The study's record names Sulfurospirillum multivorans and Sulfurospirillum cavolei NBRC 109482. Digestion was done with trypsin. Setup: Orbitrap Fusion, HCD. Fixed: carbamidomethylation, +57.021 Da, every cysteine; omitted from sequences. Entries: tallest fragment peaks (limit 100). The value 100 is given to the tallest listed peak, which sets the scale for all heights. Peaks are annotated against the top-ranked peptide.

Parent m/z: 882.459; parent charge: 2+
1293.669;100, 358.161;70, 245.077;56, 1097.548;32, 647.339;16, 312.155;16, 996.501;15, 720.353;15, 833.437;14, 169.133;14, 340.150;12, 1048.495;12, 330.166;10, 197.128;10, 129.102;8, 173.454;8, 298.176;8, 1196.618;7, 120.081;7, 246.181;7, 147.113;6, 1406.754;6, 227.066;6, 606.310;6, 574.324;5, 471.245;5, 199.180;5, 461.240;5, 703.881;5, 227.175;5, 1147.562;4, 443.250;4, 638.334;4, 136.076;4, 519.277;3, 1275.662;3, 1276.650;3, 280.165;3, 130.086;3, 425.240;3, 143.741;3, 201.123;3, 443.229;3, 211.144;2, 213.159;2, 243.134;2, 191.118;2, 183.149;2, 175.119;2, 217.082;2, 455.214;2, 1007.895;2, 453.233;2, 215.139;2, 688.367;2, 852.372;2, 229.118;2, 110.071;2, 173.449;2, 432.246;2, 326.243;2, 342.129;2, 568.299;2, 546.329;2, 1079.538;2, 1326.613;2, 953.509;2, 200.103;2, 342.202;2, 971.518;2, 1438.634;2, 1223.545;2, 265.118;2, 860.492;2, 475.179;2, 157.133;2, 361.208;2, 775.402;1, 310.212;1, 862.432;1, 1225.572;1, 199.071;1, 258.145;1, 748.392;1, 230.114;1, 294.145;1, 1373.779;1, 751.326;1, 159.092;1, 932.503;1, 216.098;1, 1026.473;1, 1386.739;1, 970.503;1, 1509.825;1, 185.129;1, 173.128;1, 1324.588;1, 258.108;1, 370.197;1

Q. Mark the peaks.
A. 147.11: y_1 +K | 246.18: y_2 +V | 361.21: y_3 +D | 432.25: y_4 +A | 519.28: y_5 +S | 606.31: y_6 +S | 720.35: y_7 +N | 833.44: y_8 +I | 996.50: y_9 +Y | 1097.55: y_10 +T | 1196.62: y_11 +V | 1293.67: y_12 +P | 647.34: y_12++ | 1406.75: y_13 +L | 703.88: y_13++ | 245.08: b_2 +ED | 358.16: b_3 +I | 471.25: b_4 +L | 568.30: b_5 +P | 129.10: y_1-H2O | 130.09: y_1-NH3 | 1079.54: y_10-H2O | 1275.66: y_12-H2O | 1276.65: y_12-NH3 | 638.33: y_12-H2O++ | 227.07: b_2-H2O | 340.15: b_3-H2O | 453.23: b_4-H2O | 217.08: a_2 | 330.17: a_3 | 443.25: a_4 | 169.13: int PV-CO | 173.13: int VT-CO | 183.15: int LP-CO | 197.13: int PV | 199.18: int IL-CO | 201.12: int VT | 211.14: int LP | 227.18: int IL | 229.12: int DI | 265.12: int TY | 280.17: int PVT-H2O | 298.18: int PVT | 310.21: int LPV | 342.20: int DIL | 461.24: int PVTY | 574.32: int PVTYI | 688.37: int PVTYIN | 136.08: immonium Y

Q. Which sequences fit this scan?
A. EDILPVTYINSSADVK - 0.99

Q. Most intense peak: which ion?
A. The ion y_12 accounts for m/z 1293.669: the last 12 residues (PVTYINSSADVK), charge 1+.

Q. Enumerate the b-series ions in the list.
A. b2, b3, b4 and b5.